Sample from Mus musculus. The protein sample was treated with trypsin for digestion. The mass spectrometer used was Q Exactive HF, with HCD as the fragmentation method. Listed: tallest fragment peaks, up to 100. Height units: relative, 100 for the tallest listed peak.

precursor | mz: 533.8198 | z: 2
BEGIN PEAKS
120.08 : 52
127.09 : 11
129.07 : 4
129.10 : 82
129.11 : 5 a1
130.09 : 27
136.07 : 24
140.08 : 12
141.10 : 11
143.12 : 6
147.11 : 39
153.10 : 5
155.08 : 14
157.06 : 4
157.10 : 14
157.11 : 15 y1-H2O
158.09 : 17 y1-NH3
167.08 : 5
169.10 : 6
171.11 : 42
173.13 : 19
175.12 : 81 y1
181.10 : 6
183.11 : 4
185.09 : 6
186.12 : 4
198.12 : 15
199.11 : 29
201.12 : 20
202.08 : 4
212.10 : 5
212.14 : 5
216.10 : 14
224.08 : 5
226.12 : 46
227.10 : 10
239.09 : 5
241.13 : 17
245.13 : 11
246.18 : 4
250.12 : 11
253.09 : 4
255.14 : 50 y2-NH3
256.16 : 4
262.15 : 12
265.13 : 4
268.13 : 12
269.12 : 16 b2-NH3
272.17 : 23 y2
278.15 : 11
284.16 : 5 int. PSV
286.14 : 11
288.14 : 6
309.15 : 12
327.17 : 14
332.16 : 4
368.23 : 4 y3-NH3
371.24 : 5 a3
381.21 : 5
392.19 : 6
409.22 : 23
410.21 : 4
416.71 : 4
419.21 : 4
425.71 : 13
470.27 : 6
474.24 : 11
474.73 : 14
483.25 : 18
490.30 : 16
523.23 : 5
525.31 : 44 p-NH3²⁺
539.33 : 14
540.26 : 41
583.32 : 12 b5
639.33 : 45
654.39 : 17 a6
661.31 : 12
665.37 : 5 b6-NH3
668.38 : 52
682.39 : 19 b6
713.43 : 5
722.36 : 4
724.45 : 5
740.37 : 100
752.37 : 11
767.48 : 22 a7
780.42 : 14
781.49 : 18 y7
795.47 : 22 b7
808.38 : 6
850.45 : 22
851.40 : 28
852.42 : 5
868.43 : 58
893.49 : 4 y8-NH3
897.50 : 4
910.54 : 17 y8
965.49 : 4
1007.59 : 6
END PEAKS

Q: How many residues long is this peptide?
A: 9 residues long.

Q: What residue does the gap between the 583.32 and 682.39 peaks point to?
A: The gap amounts to 99.07; the matching residue is valine (V) at residue mass 99.07.

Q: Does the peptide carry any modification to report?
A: No, nothing to report.

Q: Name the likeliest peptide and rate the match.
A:
* RELPSVLPR (high)

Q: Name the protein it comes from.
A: FIGNL1-interacting regulator of recombination and mitosis (Firrm, Q3TQQ9), residues 27 to 35.

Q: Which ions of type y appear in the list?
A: y1, y2, y7 and y8.